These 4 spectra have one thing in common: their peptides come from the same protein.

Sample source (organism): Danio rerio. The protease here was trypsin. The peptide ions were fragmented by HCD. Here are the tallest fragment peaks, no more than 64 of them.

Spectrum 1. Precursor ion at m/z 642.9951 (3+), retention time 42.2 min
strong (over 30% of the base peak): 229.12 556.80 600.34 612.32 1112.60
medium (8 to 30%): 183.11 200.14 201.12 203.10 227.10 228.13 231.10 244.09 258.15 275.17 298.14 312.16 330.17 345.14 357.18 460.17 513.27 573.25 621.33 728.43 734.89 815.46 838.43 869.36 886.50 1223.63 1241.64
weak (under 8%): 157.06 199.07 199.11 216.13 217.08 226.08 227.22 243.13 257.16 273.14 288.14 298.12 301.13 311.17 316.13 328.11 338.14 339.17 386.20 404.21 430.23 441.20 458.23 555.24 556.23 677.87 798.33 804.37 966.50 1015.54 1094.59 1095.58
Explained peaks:
275.17 → y2
404.21 → y3
600.34 → y5
728.43 → y6
815.46 → y7
886.50 → y8
1015.54 → y9
1112.60 → y10
556.80 → y10^2
1241.64 → y11
621.33 → y11^2
677.87 → y12^2
734.89 → y13^2
229.12 → b2
330.17 → b3
573.25 → b5
257.16 → y2-H2O
258.15 → y2-NH3
386.20 → y3-H2O
1094.59 → y10-H2O
1095.58 → y10-NH3
1223.63 → y11-H2O
612.32 → y11-H2O^2
312.16 → b3-H2O
441.20 → b4-H2O
555.24 → b5-H2O
556.23 → b5-NH3
201.12 → a2
199.07 → internal-DT-H2O
199.11 → internal-EP-CO
200.14 → internal-NI-CO
203.10 → internal-TE-CO
216.13 → internal-SK
217.08 → internal-DT
226.08 → internal-EN-H2O
227.10 → internal-EP
228.13 → internal-NI
231.10 → internal-TE
243.13 → internal-IE
244.09 → internal-EN
298.14 → internal-PEA
339.17 → internal-ENI-H2O
345.14 → internal-TEN
357.18 → internal-ENI
458.23 → internal-TENI
460.17 → internal-DTEN
513.27 → internal-PEASK
Top candidate: LDTENIEPEASKPVEQK - 0.99

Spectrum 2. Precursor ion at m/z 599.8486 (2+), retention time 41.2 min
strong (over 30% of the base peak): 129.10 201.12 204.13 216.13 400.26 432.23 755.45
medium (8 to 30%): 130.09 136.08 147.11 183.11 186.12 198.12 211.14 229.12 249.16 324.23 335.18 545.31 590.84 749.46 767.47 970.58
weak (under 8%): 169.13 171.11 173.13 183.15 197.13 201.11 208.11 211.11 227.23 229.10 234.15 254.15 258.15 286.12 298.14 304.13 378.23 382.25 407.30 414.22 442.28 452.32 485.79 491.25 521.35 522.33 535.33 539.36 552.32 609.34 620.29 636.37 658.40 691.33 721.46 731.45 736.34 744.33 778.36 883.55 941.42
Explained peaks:
147.11 → y1
204.13 → y2
335.18 → y3
432.23 → y4
545.31 → y5
658.40 → y6
755.45 → y7
378.23 → y7^2
883.55 → y8
442.28 → y8^2
970.58 → y9
485.79 → y9^2
535.33 → y10^2
229.12 → b2
767.47 → b7
129.10 → y1-H2O
130.09 → y1-NH3
186.12 → y2-H2O
414.22 → y4-H2O
211.11 → b2-H2O
298.14 → b3-H2O
749.46 → b7-H2O
201.12 → a2
590.84 → p-H2O^2
183.15 → internal-PL-CO
198.12 → internal-SK-H2O
201.11 → internal-PM-CO
211.14 → internal-PL
216.13 → internal-SK
229.10 → internal-PM
286.12 → internal-PMG
324.23 → internal-PLL
452.32 → internal-KPLL
552.32 → internal-PLLPM
609.34 → internal-PLLPMG
Top candidate: EVSKPLLPMGK - 0.99

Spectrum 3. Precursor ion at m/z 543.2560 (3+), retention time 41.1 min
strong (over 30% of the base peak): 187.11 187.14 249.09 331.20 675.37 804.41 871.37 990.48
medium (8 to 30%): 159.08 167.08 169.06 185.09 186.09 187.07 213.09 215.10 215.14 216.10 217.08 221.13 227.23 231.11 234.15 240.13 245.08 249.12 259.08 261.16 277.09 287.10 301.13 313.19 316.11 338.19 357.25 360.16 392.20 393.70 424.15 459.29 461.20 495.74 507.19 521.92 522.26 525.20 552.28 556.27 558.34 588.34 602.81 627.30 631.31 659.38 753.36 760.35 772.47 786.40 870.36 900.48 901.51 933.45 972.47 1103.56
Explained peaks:
234.15 → y2
331.20 → y3
459.29 → y4
588.34 → y5
675.37 → y6
338.19 → y6^2
804.41 → y7
933.45 → y8
990.48 → y9
495.74 → y9^2
1103.56 → y10
552.28 → y10^2
602.81 → y11^2
277.09 → b2
424.15 → b3
525.20 → b4
313.19 → y3-H2O
786.40 → y7-H2O
393.70 → y7-H2O^2
972.47 → y9-H2O
213.09 → b2-CH4SO
259.08 → b2-H2O
360.16 → b3-CH4SO
461.20 → b4-CH4SO
507.19 → b4-H2O
631.31 → b6-CH4SO
760.35 → b7-CH4SO
249.09 → a2
521.92 → p-CH4SO^3
159.08 → internal-GE-CO
167.08 → internal-PS-H2O
169.06 → internal-GE-H2O
185.09 → internal-PS
187.07 → internal-GE
187.14 → internal-TL-CO
215.14 → internal-TL
217.08 → internal-ES
221.13 → internal-FT-CO
231.11 → internal-FT-H2O
249.12 → internal-FT
316.11 → internal-GEE
522.26 → p-CH4SO^3 13C
Top candidate: M(ox)EFTLGEESEKPSK - 0.99
Apparently also in the isolation window: GQEITALQAR (2+), giving b2 186.09, y5 558.34, y6 659.38, y7 772.47, y8 901.51

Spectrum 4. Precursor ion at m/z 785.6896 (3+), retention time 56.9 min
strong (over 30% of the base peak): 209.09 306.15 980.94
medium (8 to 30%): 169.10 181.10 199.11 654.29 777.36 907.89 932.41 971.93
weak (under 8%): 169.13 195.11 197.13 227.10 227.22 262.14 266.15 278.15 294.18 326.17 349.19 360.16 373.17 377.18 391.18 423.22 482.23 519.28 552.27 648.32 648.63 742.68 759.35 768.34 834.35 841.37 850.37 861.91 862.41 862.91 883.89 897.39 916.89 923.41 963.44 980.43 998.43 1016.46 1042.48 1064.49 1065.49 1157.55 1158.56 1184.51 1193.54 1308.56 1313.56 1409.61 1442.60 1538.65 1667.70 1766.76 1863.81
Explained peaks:
262.14 → y2
391.18 → y3
519.28 → y4
648.32 → y5
777.36 → y6
963.44 → y7
482.23 → y7^2
1064.49 → y8
1193.54 → y9
1308.56 → y10
1409.61 → y11
1538.65 → y12
1667.70 → y13
834.35 → y13^2
1766.76 → y14
883.89 → y14^2
1863.81 → y15
932.41 → y15^2
980.94 → y16^2
1016.46 → y17^2
742.68 → y19^3
227.10 → b2
373.17 → y3-H2O
759.35 → y6-H2O
923.41 → y15-H2O^2
971.93 → y16-H2O^2
209.09 → b2-H2O
306.15 → b3-H2O
377.18 → b4-H2O
199.11 → a2
169.10 → internal-PA
169.13 → internal-PV-CO
195.11 → internal-PP
197.13 → internal-PV
266.15 → internal-PPA
294.18 → internal-PPV
326.17 → internal-PVE
423.22 → internal-PPVE
552.27 → internal-PPVEE
1065.49 → y8 13C
Top candidate: EPPAPPVEETDETWEEKEDK - 0.99

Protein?
Eukaryotic translation initiation factor 4 gamma 1a isoform X1 (eif4g1a, A0A8M3B020).